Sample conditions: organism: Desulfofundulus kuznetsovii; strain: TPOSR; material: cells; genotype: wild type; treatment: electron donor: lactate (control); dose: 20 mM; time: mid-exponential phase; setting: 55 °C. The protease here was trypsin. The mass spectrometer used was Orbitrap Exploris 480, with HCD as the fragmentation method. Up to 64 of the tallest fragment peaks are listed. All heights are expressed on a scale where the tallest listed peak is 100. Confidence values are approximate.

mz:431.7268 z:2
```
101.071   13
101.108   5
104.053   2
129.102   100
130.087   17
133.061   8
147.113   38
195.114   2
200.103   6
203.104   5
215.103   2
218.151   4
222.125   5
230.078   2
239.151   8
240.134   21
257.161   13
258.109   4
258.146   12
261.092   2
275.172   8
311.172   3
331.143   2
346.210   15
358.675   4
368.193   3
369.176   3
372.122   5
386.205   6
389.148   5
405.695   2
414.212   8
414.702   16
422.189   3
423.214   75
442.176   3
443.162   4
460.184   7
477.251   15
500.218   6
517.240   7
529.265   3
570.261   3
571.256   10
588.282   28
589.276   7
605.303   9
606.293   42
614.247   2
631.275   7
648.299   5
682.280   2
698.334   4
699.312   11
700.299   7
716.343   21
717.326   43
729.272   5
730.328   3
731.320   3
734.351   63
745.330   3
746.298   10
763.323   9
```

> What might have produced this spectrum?
KQEMAQK
Chance of being right: 99%

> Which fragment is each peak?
{"101.07": "Q immonium", "101.11": "a1", "104.05": "M immonium", "129.10": "y1-18", "130.09": "y1-17", "147.11": "y1", "200.10": "internal AQ", "239.15": "b2-18", "240.13": "b2-17", "257.16": "b2", "258.11": "internal QE", "258.15": "y2-17", "261.09": "internal EM", "275.17": "y2", "331.14": "internal MAQ", "346.21": "y3", "358.68": "b6^2", "368.19": "b3-18", "369.18": "b3-17", "386.21": "b3", "389.15": "internal QEM", "423.21": "p-17^2", "460.18": "internal QEMA", "477.25": "y4", "500.22": "b4-17", "517.24": "b4", "571.26": "b5-17", "588.28": "b5", "606.29": "y5", "698.33": "b6-18", "699.31": "b6-17", "716.34": "b6", "717.33": "y6-17", "734.35": "y6"}

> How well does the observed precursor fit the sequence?
Against the calculated m/z of 431.7262, the error is +1.4 ppm.

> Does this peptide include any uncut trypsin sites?
1 in total, after K1.

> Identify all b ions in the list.
b2, b3, b4, b5 and b6.

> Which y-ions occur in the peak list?
y1, y2, y3, y4, y5 and y6.